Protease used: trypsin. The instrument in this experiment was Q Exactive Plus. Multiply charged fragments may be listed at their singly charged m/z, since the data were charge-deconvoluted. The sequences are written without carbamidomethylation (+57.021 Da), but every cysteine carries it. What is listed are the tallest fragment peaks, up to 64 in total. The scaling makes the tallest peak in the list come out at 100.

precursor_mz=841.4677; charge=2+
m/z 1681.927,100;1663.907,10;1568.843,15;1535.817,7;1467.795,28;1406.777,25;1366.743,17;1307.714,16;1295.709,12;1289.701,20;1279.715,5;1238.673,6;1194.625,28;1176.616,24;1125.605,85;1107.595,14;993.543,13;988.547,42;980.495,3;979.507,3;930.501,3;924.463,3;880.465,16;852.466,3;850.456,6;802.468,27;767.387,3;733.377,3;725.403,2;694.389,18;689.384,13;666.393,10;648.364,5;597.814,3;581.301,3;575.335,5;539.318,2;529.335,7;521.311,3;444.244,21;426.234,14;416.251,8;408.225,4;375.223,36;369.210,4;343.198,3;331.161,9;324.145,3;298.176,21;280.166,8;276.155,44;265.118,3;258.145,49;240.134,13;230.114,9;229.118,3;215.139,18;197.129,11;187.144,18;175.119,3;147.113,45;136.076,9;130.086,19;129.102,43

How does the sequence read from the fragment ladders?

Precursor neutral mass is 1680.921 Da (m/z 841.4677, charge state 2+).

Here is the y series, read from the C-terminus and starting from water plus a proton (19.018):
y1 147.113: +128.095 = K
y2 276.155: +129.042 = E
y3 375.223: +99.068 = V
y5 575.335: +200.112 = perhaps L/I + S, or T + V (order unknown)
y6 689.384: +114.049 = N
y7 802.468: +113.084 = L/I
y8 988.547: +186.079 = W
y9 1125.605: +137.058 = H
y11 1295.709: +170.104 = perhaps A + V, or G + L/I (order unknown)
y12 1366.743: +71.034 = A
y13 1467.795: +101.052 = T
y14 1568.843: +101.048 = T
Taking the last y ion from MH+ leaves 113.09 = L/I

Take a proton (1.007) as the start and read the b series from the N-terminus:
b2 215.139: +214.132 = perhaps L/I + T (order unknown)
b(n) 444.244: +229.105 = perhaps Q + T (order unknown)
b(n) 694.389: +250.145 = perhaps H + L/I (order unknown)
b(n) 880.465: +186.076 = W
b(n) 993.543: +113.078 = L/I
b(n) 1107.595: +114.052 = N
b(n) 1194.625: +87.030 = S
b(n) 1307.714: +113.089 = L/I
b(n) 1406.777: +99.063 = V
b(n) 1535.817: +129.040 = E
From: last b ion; to: whole peptide (MH+ - H2O); difference: 128.10 = K

Between the cleavages of b 444.244 and y 1295.709, by the precursor mass: 57.02 = G
Between the cleavages of b 444.244 and y 1125.605, by the precursor mass: 113.09 = L/I

For the matched peptide, ITTAGIHWLNSIVEK, the calculated mass is 1680.920 Da. The ladders do not distinguish L from I.

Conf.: very high
Explained peaks:
mz,ion
129.102,y1-H2O
130.086,y1-NH3
147.113,y1
187.144,a2
197.129,b2-H2O
215.139,b2
229.118,internal VE
230.114,internal TAG
258.145,y2-H2O
276.155,y2
298.176,b3-H2O
324.145,internal HW
331.161,internal TTAG
343.198,internal TAGI
369.210,b4-H2O
375.223,y3
416.251,a5
426.234,b5-H2O
444.244,b5
539.318,b6-H2O
575.335,y5
597.814,b11^2+
648.364,y11^2+
666.393,a7
689.384,y6
694.389,b7
725.403,y13-H2O^2+
802.468,y7
880.465,b8
988.547,y8
993.543,b9
1107.595,b10
1125.605,y9
1176.616,b11-H2O
1194.625,b11
1279.715,a12
1289.701,b12-H2O
1295.709,y11
1307.714,b12
1366.743,y12
1406.777,b13
1467.795,y13
1535.817,b14
1568.843,y14
1681.927,precursor